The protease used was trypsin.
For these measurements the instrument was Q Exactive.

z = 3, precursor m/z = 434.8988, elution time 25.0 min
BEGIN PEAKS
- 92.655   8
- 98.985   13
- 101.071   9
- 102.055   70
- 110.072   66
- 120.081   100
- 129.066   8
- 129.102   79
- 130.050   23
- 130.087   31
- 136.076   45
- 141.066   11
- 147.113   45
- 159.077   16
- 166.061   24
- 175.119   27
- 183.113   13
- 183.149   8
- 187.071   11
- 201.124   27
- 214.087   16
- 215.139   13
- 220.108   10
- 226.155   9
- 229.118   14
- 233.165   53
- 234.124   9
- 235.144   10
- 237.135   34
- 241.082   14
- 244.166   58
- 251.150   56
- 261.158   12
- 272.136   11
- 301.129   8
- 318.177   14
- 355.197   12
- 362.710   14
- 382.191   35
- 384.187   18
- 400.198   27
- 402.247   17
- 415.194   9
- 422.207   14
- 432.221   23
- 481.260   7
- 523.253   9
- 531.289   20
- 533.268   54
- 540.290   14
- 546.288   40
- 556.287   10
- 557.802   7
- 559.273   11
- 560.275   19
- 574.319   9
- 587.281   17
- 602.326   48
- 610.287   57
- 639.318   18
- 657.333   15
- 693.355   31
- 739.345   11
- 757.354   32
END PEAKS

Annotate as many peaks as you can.
y1-H2O (129.102), Imm-H (110.072), y5 (533.268), y1 (147.113), Imm-Y (136.076), b3-H2O (382.191), b2 (237.135), y1-NH3 (130.087), b3 (400.198), y4 (432.221), b6 (657.333), y3 (318.177), y2 (261.158), b5 (556.287), y4-NH3 (415.194), b4-H2O (481.260)

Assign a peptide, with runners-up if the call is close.
VHYVGTLTNGNK, firm, 99%

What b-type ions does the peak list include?
b2, b3, b5 and b6.